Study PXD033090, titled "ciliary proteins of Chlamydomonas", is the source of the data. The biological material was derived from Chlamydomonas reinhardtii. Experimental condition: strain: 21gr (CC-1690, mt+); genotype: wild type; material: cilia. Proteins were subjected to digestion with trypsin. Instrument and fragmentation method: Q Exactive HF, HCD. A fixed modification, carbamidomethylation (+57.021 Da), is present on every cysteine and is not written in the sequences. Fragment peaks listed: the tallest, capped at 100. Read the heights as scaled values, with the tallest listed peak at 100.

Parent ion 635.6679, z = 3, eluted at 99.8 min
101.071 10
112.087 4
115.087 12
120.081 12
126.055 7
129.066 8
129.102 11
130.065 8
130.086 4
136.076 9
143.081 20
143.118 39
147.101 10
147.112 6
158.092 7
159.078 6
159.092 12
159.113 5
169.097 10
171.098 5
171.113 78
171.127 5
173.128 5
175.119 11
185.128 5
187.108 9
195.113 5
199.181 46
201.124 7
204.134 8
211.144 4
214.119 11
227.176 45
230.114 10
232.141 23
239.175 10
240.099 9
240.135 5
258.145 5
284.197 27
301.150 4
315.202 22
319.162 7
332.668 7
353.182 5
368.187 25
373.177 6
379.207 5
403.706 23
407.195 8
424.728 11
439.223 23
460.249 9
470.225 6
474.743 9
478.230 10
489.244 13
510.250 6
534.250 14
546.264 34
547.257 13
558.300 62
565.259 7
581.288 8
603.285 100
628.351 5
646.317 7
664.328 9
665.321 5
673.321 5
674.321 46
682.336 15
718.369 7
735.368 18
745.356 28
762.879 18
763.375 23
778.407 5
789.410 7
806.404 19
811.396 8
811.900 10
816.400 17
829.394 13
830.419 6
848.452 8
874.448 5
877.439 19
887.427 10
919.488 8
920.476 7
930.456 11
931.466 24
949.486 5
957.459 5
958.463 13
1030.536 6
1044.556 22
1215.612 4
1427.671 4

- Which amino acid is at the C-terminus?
  Arginine, symbol R.

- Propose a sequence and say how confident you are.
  {"AVLPPPDASVAAAAAGGGAEGR": "99%"}

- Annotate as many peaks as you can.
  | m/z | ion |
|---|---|
| 603.29 | y7 |
| 171.11 | b2 |
| 674.32 | y8 |
| 143.12 | a2 |
| 546.26 | y6 |
| 745.36 | y9 |
| 284.20 | b3 |
| 232.14 | y2 |
| 763.38 | y18++ iso1 |
| 762.88 | y18++ |
| 816.40 | y10 |
| 489.24 | y5 |
| 958.46 | y12 |
| 175.12 | y1 |
| 214.12 | internal AAA |
| 478.23 | internal PPPDA |
| 811.90 | y19++ iso1 |
| 887.43 | y11 |
| 848.45 | b9 |
| 407.20 | internal PPPD |
| 811.40 | y19++ |
| 158.09 | y1-NH3 |
| 565.26 | internal PPPDAS |
| 470.23 | internal PDASV |
| 373.18 | y9++ |
| 240.14 | internal ASV-H2O |
| 258.15 | internal ASV |
| 1215.61 | y15 |
| 1427.67 | y17 |
| 112.09 | R-NH3 immonium |

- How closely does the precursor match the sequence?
  Taking 635.6657 as the calculated m/z, the error equals +3.5 ppm.